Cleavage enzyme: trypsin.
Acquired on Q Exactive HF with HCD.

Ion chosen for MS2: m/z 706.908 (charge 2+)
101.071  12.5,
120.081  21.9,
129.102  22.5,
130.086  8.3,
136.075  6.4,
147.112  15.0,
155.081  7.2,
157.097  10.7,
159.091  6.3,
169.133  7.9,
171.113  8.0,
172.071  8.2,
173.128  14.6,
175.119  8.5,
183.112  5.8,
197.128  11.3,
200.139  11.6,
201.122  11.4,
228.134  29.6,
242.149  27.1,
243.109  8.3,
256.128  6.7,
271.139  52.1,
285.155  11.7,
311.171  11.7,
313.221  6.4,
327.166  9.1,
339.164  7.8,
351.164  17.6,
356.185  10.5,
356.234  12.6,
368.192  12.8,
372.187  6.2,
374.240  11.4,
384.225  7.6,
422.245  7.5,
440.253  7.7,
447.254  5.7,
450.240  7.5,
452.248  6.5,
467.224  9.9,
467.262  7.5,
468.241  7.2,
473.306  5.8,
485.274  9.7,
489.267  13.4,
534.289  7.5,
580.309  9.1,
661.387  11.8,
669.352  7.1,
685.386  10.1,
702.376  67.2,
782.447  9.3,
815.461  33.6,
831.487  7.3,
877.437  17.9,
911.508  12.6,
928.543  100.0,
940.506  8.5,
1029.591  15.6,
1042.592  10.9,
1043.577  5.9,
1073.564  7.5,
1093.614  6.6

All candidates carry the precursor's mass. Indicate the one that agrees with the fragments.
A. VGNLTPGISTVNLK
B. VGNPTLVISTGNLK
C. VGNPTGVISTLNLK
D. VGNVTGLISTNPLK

A
Matched b and y ions by option: 12 for A, 6 for B, 5 for C and 3 for D.

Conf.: firm
Matched peaks:
  147.112 y1
  374.240 y3
  473.306 y4
  661.387 y6
  831.487 y8
  928.543 y9
  1029.591 y10
  157.097 b2
  271.139 b3
  384.225 b4
  485.274 b5
  940.506 b10
  130.086 y1-17
  467.262 b5-18
  468.241 b5-17
  129.102 a2
  256.128 TPG internal
  285.155 GNL internal